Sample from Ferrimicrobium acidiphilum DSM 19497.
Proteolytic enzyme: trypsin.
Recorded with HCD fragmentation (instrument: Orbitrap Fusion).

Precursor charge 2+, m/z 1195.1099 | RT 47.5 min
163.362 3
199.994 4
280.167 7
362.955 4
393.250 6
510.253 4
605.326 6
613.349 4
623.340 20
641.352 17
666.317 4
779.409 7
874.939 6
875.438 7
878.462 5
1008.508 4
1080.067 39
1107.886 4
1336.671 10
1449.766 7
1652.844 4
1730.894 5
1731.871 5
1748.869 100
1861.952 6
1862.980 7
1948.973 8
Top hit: TEPLSLPSDLSEIEVLEQFSR
Confidence in the match: 90%
Next best: nothing close
PTMs: none
Elemental formula: C105H169N25O38
Mass error: -0.3 ppm
Explained intensity: 81%
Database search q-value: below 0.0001
Protein match: Putative glycine dehydrogenase (Decarboxylating) subunit 1 (gcvPA, A0A0D8FYA5)
Residues: 38-58
Observed mass: 2388.205 Da
Annotation:
b5-H2O 510.253
b6-H2O 623.340
b6 641.352
y5 666.317
y6 779.409
y15++ 874.939
y15++ iso1 875.438
y7 878.462
y19++ 1080.067
y11 1336.671
y12 1449.766
y15-NH3 1731.871
y15 1748.869
y16 1861.952
y17 1948.973